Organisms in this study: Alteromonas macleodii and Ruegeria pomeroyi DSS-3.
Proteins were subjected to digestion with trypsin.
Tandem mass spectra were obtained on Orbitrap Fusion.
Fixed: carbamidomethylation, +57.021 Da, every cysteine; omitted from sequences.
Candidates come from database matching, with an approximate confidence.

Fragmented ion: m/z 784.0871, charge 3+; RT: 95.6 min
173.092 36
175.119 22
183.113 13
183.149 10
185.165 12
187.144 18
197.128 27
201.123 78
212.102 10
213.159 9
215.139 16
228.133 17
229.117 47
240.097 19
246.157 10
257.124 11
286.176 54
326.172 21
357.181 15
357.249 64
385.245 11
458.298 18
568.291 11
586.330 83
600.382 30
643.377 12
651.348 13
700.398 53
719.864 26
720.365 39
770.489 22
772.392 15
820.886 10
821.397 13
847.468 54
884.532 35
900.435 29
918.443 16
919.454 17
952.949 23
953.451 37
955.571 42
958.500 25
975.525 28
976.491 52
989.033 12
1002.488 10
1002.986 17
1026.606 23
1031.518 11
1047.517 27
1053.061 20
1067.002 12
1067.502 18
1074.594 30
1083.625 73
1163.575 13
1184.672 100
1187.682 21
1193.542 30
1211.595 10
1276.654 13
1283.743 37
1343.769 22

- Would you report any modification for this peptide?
  No, none to report.

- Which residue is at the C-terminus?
  That is lysine (K).

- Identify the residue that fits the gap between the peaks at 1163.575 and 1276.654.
  Difference 113.079, in line with leucine or isoleucine (L/I) (residue mass 113.084).

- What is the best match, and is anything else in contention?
  VEQQNGTLHGVIVQFGGQTPLK
Confidence: near certain, 99%

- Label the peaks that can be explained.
  y3 = 357.249, y4 = 458.298, y6 = 643.377, y7 = 700.398, y8 = 847.468, y9 = 975.525, y10 = 1074.594, y11 = 1187.682, y13 = 1343.769, b2 = 229.117, b3 = 357.181, b11 = 1163.575, b12 = 1276.654, y9-NH3 = 958.500, y19-NH3^2+ = 989.033, y20-NH3^2+ = 1053.061, a2 = 201.123
Likely interfering peptide: AHLETVSPDDGALAGFADPNLSR (3+), giving y1 = 175.119, y5 = 586.330, b6 = 651.348, y7 = 772.392, y10 = 1047.517, b12 = 1193.542